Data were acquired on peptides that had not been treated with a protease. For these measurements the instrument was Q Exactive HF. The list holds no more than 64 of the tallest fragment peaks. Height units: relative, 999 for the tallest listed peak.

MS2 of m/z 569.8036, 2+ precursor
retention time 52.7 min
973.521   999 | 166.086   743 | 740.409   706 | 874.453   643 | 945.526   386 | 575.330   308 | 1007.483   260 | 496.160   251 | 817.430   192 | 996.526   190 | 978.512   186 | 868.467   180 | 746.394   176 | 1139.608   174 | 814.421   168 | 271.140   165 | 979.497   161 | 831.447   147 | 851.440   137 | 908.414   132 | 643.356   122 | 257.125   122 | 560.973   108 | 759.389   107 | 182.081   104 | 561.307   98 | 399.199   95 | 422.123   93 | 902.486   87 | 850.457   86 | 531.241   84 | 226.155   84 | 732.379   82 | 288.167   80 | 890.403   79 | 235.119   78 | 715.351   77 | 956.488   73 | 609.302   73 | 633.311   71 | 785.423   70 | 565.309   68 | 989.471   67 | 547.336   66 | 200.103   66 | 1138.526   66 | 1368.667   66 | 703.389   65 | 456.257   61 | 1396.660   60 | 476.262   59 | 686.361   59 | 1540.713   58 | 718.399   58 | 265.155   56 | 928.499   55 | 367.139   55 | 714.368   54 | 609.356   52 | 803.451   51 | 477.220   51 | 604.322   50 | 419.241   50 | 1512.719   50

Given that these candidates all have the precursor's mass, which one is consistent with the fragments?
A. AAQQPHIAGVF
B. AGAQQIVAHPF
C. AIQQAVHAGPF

Option A, AAQQPHIAGVF. Matched ions (b and y): 13 for A, 3 for B and 2 for C.

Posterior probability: 99%
Peak annotations: y1 (166.086), internal AQ (200.103), internal PH (235.119), internal QQ (257.125), y2 (265.155), b3 (271.140), b4 (399.199), internal PHIA (419.241), internal QPHI (476.262), internal PHIAGV (575.330), b6 (633.311), y6 (643.356), a7 (718.399), y7 (740.409), b7 (746.394), b8 (817.430), y8-17 (851.440), y8 (868.467), b9 (874.453), a10 (945.526), b10-17 (956.488), b10 (973.521), y9-17 (979.497), y9 (996.526)